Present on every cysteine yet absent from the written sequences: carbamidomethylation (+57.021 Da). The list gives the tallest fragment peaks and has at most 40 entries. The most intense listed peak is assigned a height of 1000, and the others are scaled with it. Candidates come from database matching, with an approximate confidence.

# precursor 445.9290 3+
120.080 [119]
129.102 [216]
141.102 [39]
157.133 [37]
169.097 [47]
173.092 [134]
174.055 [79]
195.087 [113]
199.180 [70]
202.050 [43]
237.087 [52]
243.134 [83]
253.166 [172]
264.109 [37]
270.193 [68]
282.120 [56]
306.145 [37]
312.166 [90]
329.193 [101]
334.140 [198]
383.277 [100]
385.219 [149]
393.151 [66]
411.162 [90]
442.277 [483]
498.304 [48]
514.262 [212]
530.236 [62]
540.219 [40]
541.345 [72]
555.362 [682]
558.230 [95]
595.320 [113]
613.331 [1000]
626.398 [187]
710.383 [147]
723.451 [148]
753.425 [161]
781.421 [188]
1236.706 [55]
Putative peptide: VERLDPALIRPG (99%)
Mass error: -1.4 ppm; Explained intensity: 70%; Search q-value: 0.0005; Taxon: Caenorhabditis elegans; Cleavage: one end was not made by the enzyme; Residues whose order the peaks leave open: E2-R3, P11-G12
What each peak is: b5 at 613.331; y5 at 555.362; y4 at 442.277; int(ERLD) at 514.262; b7 at 781.421; y6 at 626.398; a7 at 753.425; b3 at 385.219; y7 at 723.451; b6 at 710.383; y2 at 173.092; b5-H2O at 595.320; y3 at 329.193; int(LIR) at 383.277; y3-NH3 at 312.166; int(RL) at 270.193; y11 at 1236.706; b4 at 498.304; int(PA) at 169.097; int(PA-CO) at 141.102

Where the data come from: The sample originates from Caenorhabditis elegans. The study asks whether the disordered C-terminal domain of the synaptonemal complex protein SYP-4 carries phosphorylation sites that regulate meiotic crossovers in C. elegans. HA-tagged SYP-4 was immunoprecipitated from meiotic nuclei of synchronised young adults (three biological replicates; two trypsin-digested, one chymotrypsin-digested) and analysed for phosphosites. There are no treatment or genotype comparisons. Experimental condition: strain: syp-4::ha(ie29); gfp::cosa-1(meIs8); genotype: HA-tagged SYP-4, GFP-tagged COSA-1; material: meiotic nuclei from germline; time: young adult (48 hours after L1); medium: peptone-enriched nematode growth medium with E. coli OP50; treatment: bait: anti-HA antibody (SYP-4::HA); extract: anti-HA immunoprecipitation, in-gel digestion. Peptides were generated by digestion with chymotrypsin.